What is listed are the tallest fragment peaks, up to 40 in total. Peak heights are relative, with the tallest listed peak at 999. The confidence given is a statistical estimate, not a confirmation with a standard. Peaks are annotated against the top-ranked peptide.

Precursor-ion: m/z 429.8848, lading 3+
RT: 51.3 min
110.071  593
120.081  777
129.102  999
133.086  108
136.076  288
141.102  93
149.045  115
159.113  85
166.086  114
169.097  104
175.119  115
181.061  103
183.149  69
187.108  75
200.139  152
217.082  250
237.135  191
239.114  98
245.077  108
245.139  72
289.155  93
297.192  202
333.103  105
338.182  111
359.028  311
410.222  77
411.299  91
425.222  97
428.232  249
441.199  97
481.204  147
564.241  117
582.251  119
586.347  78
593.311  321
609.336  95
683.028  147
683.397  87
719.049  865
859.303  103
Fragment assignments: y1 +F (166.086) | y3 +KM (425.222) | y5 +PA (593.311) | b2 +DE (245.077) | b4 +VH (481.204) | b5 +T (582.251) | b5-H2O (564.241) | a2 (217.082) | int(PAK) (297.192) | int(VHT) (338.182) | int(PAKM) (428.232) | immonium H (110.071) | immonium F (120.081)
Assignment: DEVHTIPAKMF, 0.99
Modified residues: none
Formula: C58H90N14O17S
Matched intensity: 40%
From protein: General transcription and DNA repair factor IIH helicase/translocase subunit XPB (ERCC3, P19447)
Protein positions: 441-451
Protein's organism: Homo sapiens
Precursor neutral mass: 1286.633 Da
Stretches of unproven order: D1-E2, V3-H4, P7-A8, K9-M10

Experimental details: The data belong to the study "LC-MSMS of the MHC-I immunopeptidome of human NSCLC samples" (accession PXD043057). Species sampled: Homo sapiens. Sample details: material: lung tumor tissue; clinical group: non-small cell lung carcinoma; extract: MHC class I immunoprecipitation (W6/32), eluted peptides. The experiment did not involve protease digestion of the sample. The measurements were made on orbitrap.